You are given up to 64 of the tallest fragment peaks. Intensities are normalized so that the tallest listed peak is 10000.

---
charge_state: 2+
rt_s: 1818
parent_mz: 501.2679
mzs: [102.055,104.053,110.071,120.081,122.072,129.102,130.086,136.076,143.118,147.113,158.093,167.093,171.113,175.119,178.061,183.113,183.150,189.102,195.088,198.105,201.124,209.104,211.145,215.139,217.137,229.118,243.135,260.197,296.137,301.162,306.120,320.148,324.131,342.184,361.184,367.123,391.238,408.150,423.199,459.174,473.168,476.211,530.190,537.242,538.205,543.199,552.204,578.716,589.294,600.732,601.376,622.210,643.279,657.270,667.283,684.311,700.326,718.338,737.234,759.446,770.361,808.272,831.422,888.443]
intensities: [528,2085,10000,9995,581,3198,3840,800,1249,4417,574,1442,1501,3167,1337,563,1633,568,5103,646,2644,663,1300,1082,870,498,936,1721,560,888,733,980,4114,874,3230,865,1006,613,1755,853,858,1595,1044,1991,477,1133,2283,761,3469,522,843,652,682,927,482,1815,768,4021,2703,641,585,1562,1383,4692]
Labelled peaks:
ion	m/z
imm. E	102.06
a2	143.12
y1-NH3	158.09
b2	171.11
y1	175.12
y3	361.18
y4	476.21
y5	589.29
y6-H2O	700.33
y6	718.34
y7	831.42
y8	888.44
Sequence: LGLEIDGER
Confidence: near certain, 99%
Alternatives: n/a
Modifications: none
Theoretical neutral mass: 1000.5189 Da
Precursor mass error: +2.3 ppm
Intensity explained: 23%
Cleavages seen: 7 of 8
Precursor neutral mass: 1000.521 Da

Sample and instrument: The protein sample was treated with trypsin for digestion. The fragments were produced by HCD.